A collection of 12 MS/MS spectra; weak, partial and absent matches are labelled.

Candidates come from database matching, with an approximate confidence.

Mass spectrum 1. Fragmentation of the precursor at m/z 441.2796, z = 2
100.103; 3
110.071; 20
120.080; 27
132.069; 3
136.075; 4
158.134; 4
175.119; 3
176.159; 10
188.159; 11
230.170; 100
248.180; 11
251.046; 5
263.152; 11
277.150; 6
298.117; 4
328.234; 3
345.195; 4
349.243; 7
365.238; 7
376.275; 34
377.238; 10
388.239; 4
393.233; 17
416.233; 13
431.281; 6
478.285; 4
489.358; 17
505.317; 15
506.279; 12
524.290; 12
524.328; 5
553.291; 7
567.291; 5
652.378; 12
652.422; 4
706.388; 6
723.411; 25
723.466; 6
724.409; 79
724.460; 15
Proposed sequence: none found

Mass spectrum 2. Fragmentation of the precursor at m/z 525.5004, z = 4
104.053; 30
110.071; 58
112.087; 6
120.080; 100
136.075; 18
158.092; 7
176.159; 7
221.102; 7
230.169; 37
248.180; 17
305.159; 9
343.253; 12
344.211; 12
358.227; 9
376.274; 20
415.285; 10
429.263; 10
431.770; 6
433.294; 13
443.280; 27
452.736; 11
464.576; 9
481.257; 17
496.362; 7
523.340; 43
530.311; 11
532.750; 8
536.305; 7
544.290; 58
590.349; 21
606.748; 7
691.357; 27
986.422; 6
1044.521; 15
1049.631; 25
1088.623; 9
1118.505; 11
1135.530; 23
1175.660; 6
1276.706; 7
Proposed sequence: unidentified

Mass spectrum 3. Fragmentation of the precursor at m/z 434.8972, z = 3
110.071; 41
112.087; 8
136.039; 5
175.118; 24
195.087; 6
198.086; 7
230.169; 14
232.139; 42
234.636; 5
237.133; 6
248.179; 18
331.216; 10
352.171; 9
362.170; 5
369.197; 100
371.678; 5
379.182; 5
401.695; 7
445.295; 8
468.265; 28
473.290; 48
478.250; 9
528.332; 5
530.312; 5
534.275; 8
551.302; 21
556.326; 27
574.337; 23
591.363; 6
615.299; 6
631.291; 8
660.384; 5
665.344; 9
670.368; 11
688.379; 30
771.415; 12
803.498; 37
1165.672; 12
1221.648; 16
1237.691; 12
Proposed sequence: not identified

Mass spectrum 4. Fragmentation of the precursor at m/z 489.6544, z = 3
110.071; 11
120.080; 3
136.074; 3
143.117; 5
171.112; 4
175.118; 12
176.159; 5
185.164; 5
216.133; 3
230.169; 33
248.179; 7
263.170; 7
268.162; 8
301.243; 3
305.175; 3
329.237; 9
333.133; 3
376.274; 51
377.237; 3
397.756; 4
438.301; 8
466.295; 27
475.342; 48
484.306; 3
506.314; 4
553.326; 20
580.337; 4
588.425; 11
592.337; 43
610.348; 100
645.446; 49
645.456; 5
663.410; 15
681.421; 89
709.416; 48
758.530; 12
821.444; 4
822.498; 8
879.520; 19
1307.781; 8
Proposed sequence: [TMT6plex]-VHSGVLGLVK[TMT6plex]
Assignment confidence: secure, 99%
PTMs: a TMT 6/10/11-plex tag on the N-terminus and a TMT 6/10/11-plex tag on K10; Calculated mass: 1465.9386 Da
Assigned peaks:
110.071; 11 Imm-H
120.080; 3 unknown
136.074; 3 unknown
143.117; 5 LG-CO internal
171.112; 4 LG internal
175.118; 12 unknown
176.159; 5 unknown
185.164; 5 unknown
216.133; 3 unknown
230.169; 33 intact tag
248.179; 7 unknown
263.170; 7 unknown
268.162; 8 b3-H2O^2
301.243; 3 a1
305.175; 3 unknown
329.237; 9 b1
333.133; 3 unknown
376.274; 51 y1
377.237; 3 unknown
397.756; 4 unknown
438.301; 8 a2
466.295; 27 b2
475.342; 48 y2
484.306; 3 unknown
506.314; 4 unknown
553.326; 20 b3
580.337; 4 unknown
588.425; 11 y3
592.337; 43 b4-H2O
610.348; 100 b4
645.446; 49 y4
645.456; 5 unknown
663.410; 15 unknown
681.421; 89 a5
709.416; 48 b5
758.530; 12 y5
821.444; 4 unknown
822.498; 8 b6
879.520; 19 b7
1307.781; 8 unknown

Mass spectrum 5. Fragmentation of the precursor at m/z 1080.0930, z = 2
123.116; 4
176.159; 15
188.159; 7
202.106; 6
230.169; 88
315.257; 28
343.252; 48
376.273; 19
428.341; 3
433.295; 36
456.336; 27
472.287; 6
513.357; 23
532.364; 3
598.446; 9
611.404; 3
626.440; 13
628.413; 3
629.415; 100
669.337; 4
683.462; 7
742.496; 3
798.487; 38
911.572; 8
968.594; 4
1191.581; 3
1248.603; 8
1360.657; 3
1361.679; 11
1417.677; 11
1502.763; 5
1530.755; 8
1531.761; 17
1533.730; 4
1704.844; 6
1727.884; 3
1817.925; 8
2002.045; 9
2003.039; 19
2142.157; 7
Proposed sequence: unknown

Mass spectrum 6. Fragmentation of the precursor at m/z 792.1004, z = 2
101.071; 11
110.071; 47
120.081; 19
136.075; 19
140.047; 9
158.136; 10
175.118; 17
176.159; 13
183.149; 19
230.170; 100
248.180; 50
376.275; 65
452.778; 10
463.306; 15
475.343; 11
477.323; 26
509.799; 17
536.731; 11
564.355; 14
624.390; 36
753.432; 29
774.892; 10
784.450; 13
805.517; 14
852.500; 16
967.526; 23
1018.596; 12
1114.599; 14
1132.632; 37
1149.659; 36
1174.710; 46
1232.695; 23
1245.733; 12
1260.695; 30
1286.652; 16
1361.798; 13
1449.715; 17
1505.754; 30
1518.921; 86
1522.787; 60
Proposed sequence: unidentified

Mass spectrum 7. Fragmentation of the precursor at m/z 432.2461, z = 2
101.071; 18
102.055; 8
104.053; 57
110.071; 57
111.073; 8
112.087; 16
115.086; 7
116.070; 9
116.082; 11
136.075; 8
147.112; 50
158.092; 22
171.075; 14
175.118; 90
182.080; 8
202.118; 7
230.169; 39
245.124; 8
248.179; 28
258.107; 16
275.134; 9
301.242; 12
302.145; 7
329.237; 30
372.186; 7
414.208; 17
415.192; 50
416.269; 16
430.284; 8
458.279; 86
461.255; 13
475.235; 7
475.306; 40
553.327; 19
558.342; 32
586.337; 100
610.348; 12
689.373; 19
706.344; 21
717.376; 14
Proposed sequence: unknown

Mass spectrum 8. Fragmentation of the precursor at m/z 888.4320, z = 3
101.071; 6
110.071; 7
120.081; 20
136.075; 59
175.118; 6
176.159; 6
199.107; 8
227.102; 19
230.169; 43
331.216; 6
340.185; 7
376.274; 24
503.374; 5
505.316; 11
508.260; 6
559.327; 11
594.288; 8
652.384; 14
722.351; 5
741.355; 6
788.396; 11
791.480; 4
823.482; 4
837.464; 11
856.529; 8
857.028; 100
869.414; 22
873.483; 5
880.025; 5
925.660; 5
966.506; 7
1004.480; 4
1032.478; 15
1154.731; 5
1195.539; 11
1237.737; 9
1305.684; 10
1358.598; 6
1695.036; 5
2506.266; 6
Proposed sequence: [TMT6plex]-FGC[Carbamidomethyl]FQYYYPELEGQFEK[TMT6plex]
Assignment confidence: secure, 99%
PTMs: a TMT 6/10/11-plex tag on the N-terminus, carbamidomethylation on C3 and a TMT 6/10/11-plex tag on K17; Calculated mass: 2662.2820 Da
Assigned peaks:
101.071; 6 Imm-Q
110.071; 7 unknown
120.081; 20 Imm-F
136.075; 59 Imm-Y
175.118; 6 unknown
176.159; 6 unknown
199.107; 8 PE-CO internal
227.102; 19 PE internal
230.169; 43 intact tag
331.216; 6 unknown
340.185; 7 PEL internal
376.274; 24 y1
503.374; 5 unknown
505.316; 11 y2
508.260; 6 unknown
559.327; 11 unknown
594.288; 8 b3
652.384; 14 y3
722.351; 5 unknown
741.355; 6 b4
788.396; 11 unknown
791.480; 4 unknown
823.482; 4 unknown
837.464; 11 y5
856.529; 8 unknown
857.028; 100 unknown
869.414; 22 b5
873.483; 5 unknown
880.025; 5 unknown
925.660; 5 unknown
966.506; 7 y6
1004.480; 4 a6
1032.478; 15 b6
1154.731; 5 unknown
1195.539; 11 b7
1237.737; 9 unknown
1305.684; 10 y9
1358.598; 6 b8
1695.036; 5 unknown
2506.266; 6 unknown

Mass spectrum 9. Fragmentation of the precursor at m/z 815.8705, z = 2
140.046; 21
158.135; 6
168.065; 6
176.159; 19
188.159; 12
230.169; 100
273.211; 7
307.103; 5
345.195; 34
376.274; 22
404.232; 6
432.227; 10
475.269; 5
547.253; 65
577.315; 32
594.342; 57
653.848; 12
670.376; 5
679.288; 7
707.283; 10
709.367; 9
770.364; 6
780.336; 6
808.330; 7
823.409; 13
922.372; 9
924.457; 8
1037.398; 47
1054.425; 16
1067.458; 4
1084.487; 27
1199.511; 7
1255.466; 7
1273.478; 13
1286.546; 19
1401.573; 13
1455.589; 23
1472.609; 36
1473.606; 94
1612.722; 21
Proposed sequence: unknown

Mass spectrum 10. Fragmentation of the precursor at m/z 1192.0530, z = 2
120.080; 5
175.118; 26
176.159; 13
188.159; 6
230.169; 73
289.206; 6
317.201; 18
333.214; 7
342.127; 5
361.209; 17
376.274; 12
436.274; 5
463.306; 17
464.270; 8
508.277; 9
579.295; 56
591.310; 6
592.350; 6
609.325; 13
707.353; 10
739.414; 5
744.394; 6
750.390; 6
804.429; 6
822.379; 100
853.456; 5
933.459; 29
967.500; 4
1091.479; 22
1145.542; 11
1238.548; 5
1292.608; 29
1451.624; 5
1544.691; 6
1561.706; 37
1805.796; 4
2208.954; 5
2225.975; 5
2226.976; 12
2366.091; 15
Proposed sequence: [TMT6plex]-SFDQDPGDFPDEVNSSLER
Assignment confidence: secure, 98%
PTMs: a TMT 6/10/11-plex tag on the N-terminus; Calculated mass: 2382.0815 Da
Assigned peaks:
120.080; 5 Imm-F
175.118; 26 y1
176.159; 13 unknown
188.159; 6 unknown
230.169; 73 intact tag
289.206; 6 a1
317.201; 18 b1
333.214; 7 unknown
342.127; 5 PDE internal
361.209; 17 unknown
376.274; 12 unknown
436.274; 5 a2
463.306; 17 unknown
464.270; 8 b2
508.277; 9 unknown
579.295; 56 b3
591.310; 6 y5
592.350; 6 unknown
609.325; 13 unknown
707.353; 10 b4
739.414; 5 unknown
744.394; 6 unknown
750.390; 6 unknown
804.429; 6 unknown
822.379; 100 b5
853.456; 5 unknown
933.459; 29 y8
967.500; 4 unknown
1091.479; 22 b8
1145.542; 11 y10
1238.548; 5 b9
1292.608; 29 y11
1451.624; 5 unknown
1544.691; 6 y14-NH3
1561.706; 37 y14
1805.796; 4 unknown
2208.954; 5 b18
2225.975; 5 unknown
2226.976; 12 unknown
2366.091; 15 unknown

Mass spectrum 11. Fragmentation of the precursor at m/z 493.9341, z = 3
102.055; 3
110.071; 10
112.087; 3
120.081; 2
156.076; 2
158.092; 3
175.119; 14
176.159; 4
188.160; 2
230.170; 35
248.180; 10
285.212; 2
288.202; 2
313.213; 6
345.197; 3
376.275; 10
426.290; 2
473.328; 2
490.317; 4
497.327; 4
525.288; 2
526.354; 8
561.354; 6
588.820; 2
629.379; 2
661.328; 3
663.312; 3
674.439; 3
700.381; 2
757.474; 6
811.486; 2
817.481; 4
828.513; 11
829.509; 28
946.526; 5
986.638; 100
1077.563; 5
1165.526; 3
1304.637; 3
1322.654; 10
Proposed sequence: [TMT6plex]-DK[TMT6plex]DEMVER
Assignment confidence: probable, 90%
PTMs: a TMT 6/10/11-plex tag on the N-terminus and a TMT 6/10/11-plex tag on K2; Calculated mass: 1478.7805 Da
Assigned peaks:
102.055; 3 Imm-E
110.071; 10 unknown
112.087; 3 Imm-R-NH3
120.081; 2 unknown
156.076; 2 unknown
158.092; 3 y1-NH3
175.119; 14 y1
176.159; 4 unknown
188.160; 2 unknown
230.170; 35 intact tag
248.180; 10 unknown
285.212; 2 unknown
288.202; 2 unknown
313.213; 6 unknown
345.197; 3 b1
376.275; 10 unknown
426.290; 2 unknown
473.328; 2 unknown
490.317; 4 unknown
497.327; 4 unknown
525.288; 2 unknown
526.354; 8 unknown
561.354; 6 unknown
588.820; 2 b6^2
629.379; 2 unknown
661.328; 3 unknown
663.312; 3 y5
674.439; 3 unknown
700.381; 2 unknown
757.474; 6 unknown
811.486; 2 unknown
817.481; 4 b3
828.513; 11 unknown
829.509; 28 unknown
946.526; 5 b4
986.638; 100 unknown
1077.563; 5 b5
1165.526; 3 unknown
1304.637; 3 unknown
1322.654; 10 unknown

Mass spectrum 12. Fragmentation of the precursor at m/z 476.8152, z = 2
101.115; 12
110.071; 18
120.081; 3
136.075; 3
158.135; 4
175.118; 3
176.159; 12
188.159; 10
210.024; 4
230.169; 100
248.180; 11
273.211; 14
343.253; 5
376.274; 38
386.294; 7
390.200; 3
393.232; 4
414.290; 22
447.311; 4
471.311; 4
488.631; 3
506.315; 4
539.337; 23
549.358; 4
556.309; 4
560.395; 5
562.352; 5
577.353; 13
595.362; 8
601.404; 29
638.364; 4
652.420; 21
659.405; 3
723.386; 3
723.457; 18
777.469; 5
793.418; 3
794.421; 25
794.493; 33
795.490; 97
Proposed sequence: none found

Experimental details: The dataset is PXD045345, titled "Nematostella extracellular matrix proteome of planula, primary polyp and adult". organism=Nematostella vectensis. Protein cleavage by trypsin. For these measurements the instrument was Q Exactive.